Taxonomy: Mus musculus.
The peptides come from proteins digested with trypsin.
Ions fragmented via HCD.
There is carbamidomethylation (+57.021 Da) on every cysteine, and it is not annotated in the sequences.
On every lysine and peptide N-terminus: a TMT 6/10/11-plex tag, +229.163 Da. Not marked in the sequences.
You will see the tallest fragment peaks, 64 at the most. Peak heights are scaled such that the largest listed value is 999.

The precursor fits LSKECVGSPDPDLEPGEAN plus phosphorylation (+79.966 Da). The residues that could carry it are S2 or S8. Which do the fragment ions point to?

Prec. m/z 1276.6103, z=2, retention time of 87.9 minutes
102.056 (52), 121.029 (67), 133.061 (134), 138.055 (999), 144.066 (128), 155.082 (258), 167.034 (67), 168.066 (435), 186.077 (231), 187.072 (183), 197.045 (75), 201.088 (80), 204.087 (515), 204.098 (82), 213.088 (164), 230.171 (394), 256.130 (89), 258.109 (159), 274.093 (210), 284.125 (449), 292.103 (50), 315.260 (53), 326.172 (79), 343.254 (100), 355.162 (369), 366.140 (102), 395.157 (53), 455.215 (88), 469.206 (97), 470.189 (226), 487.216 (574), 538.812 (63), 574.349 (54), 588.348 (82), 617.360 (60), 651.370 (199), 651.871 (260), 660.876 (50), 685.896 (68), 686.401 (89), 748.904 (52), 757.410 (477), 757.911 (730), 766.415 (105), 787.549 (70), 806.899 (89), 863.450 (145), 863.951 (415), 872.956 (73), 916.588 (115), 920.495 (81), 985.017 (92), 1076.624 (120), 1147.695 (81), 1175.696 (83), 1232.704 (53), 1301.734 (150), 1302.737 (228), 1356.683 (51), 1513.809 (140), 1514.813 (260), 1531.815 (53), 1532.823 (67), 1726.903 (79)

Answer: S8 (LSKECVGS[+79.9663]PDPDLEPGEAN). Ion(s) b4 at 916.588, b5 at 1076.624 and b6 at 1175.696: match for S8, no match for S2.

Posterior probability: 0.99
Marked peaks: 102.056 [imm E], 133.061 [y1], 187.072 [y2-17], 204.098 [y2], 230.171 [tag ion], 258.109 [internal-GEA], 284.125 [internal-EPG], 315.260 [a1], 326.172 [internal-PDL], 343.254 [b1], 355.162 [internal-PGEA], 455.215 [internal-PDLE], 469.206 [y5-18], 470.189 [y5-17], 487.216 [y5], 757.410 [b10-98(2+)], 757.911 [b10-98(2+) 13C], 787.549 [b3], 863.450 [b12-98(2+)], 916.588 [b4], 1076.624 [b5], 1147.695 [a6], 1175.696 [b6], 1232.704 [b7], 1301.734 [b8-98], 1302.737 [b8-98 13C], 1513.809 [b10-98]